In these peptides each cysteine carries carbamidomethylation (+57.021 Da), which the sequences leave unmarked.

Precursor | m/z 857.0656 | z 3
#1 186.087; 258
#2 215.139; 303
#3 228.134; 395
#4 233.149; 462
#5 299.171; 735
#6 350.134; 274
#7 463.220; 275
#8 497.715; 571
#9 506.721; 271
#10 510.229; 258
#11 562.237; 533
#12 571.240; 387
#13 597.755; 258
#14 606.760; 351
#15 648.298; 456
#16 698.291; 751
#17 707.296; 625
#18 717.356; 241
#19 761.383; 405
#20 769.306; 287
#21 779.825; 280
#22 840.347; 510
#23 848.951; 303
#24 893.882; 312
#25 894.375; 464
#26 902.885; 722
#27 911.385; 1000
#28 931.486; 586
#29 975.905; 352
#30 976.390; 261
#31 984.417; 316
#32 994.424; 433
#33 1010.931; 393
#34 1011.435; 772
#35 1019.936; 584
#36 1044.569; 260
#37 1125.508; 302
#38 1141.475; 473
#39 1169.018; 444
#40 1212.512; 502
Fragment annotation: internal AN at 186.087; y2-H2O at 215.139; internal IN at 228.134; y2 at 233.149; internal AIN at 299.171; internal DYA at 350.134; internal IDYA at 463.220; b11-H2O++ at 497.715; b11++ at 506.721; b5 at 510.229; b12-H2O++ at 562.237; b12++ at 571.240; b13-H2O++ at 597.755; b13++ at 606.760; b15-H2O++ at 698.291; b15++ at 707.296; b8 at 769.306; b16-H2O++ at 779.825; b9 at 840.347; b18-H2O++ at 893.882; b18++ at 902.885; b10 at 911.385; b19-NH3++ at 975.905; b19++ at 984.417; b11-H2O at 994.424; b20-H2O++ at 1010.931; b20-H2O++ isotope at 1011.435; b20++ at 1019.936; b12 at 1141.475; b23++ at 1169.018; b13 at 1212.512
ID: SN(deam)HGLSGDAATEANSYIDYAINALT
Match probability: 0.90
Mods: deamidation on N2 | Chemical formula: C109H165N29O43 | Theoretical neutral mass: 2568.1616 Da | Precursor mass error: +5.2 ppm | Order not shown by the fragments: S1-L5, S6-D8, N14-S15, Y16-D18, I21-A23, L24-T25

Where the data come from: Enzyme: trypsin. Peptides were fragmented with HCD and the spectra were recorded on Q Exactive.